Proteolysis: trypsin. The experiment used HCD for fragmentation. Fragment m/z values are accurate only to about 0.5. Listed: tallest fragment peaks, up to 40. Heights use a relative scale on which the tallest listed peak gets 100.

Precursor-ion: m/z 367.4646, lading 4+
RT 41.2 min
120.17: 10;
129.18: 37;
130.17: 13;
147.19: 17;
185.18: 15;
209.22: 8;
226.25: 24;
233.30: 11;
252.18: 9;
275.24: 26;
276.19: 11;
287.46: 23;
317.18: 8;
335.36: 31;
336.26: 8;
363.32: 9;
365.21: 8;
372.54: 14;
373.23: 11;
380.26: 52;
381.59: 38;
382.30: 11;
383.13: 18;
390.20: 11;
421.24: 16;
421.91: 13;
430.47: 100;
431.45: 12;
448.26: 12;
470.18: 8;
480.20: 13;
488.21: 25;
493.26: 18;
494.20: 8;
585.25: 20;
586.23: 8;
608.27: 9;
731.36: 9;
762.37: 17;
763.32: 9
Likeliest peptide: KPPGLDPPFKDKK 99%
Formula: C69H111N17O18
Calculated mass: 1465.8293 Da
Mass error: -0.0 ppm
Explained intensity: 59%
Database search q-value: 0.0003
Order taken from the database: K1-P2, P3-G4, P8-K10
Fragment matches:
- 120.17: imm F
- 129.18: y1-H2O
- 147.19: y1
- 209.22: b2-NH3
- 226.25: b2
- 275.24: y2
- 287.46: y7^3+
- 380.26: b4
- 381.59: y6^2+
- 390.20: y3
- 430.47: y7^2+
- 488.21: y8^2+
- 493.26: b5
- 608.27: b6
- 762.37: y6
- 763.32: y6 iso1